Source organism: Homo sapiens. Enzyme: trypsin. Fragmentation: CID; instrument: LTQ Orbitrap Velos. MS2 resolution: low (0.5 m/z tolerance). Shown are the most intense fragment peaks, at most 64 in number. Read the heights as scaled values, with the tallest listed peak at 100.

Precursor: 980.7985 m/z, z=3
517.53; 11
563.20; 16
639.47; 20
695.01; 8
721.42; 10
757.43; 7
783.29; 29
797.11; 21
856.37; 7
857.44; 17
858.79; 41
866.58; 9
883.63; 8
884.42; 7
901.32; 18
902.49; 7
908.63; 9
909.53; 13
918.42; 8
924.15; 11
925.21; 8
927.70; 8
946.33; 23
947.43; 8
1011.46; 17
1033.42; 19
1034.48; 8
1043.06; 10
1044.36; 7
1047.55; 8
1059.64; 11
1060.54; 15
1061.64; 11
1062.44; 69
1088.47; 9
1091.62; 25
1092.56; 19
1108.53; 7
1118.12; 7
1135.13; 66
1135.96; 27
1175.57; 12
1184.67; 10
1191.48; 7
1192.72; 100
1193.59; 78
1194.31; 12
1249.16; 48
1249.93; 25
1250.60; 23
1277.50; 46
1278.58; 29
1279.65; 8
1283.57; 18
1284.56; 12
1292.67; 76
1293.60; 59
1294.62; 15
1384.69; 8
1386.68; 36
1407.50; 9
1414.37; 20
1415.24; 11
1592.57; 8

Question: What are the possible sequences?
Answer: {"IGWSLDSC[Carbamidomethyl]STQLGEEPFSYGYGGTGK[Label:13C(6)15N(2)]K[Label:13C(6)15N(2)]": "near certain"}

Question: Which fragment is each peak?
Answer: y6 = 563.20, y8 = 783.29, y15^2+ = 797.11, b8-H2O = 901.32, b8-H2O isotope = 902.49, y25^3+ = 924.15, y9 = 946.33, y9 isotope = 947.43, y19^2+ = 1011.46, y10 = 1033.42, y10 isotope = 1034.48, y20^2+ = 1091.62, y21^2+ = 1135.13, y22^2+ = 1192.72, y23^2+ = 1249.16, y12 = 1277.50, y12 isotope = 1278.58, y24^2+ = 1292.67, b26-H2O^2+ = 1384.69, y26^2+ = 1414.37, y15 = 1592.57